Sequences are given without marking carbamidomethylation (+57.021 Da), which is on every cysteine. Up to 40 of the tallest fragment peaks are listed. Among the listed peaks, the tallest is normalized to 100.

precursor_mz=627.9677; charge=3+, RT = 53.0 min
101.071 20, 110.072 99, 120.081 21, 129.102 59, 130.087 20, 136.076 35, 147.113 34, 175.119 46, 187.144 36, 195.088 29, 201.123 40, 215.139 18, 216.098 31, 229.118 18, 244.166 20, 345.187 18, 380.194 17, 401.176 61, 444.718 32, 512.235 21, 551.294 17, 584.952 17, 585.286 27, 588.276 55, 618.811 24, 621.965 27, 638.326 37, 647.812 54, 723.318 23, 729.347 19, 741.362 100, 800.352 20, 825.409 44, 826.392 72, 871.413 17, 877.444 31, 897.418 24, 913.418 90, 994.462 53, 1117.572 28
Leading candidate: ERDPYARPPPDYYSR [very high, 99%]
Monoisotopic mass: 1880.8806 Da | Error: +0.4 ppm | Matched intensity: 41% | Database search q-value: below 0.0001 | Observed mass: 1880.881 Da
Assigned peaks:
immonium Y: 136.076
y(1): 175.119
b(3): 401.176
b(7)++: 444.718
y(14)+++: 584.952
y(14)+++ iso1: 585.286
y(4): 588.276
precursor-H2O+++: 621.965
b(11)++: 647.812
b(12)++: 729.347
y(12)++: 741.362
y(6): 800.352
b(7)-NH3: 871.413
y(7): 897.418
y(8): 994.462

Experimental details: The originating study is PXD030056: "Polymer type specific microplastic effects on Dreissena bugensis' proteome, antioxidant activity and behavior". In terms of species, the sample is from Dreissena rostriformis bugensis. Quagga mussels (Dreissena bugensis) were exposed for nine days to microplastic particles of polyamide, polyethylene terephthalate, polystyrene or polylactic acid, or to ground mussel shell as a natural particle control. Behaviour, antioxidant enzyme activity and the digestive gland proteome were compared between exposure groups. Conditions of this sample: material: digestive gland. The proteins were cleaved with trypsin. Instrument used: Q Exactive HF-X.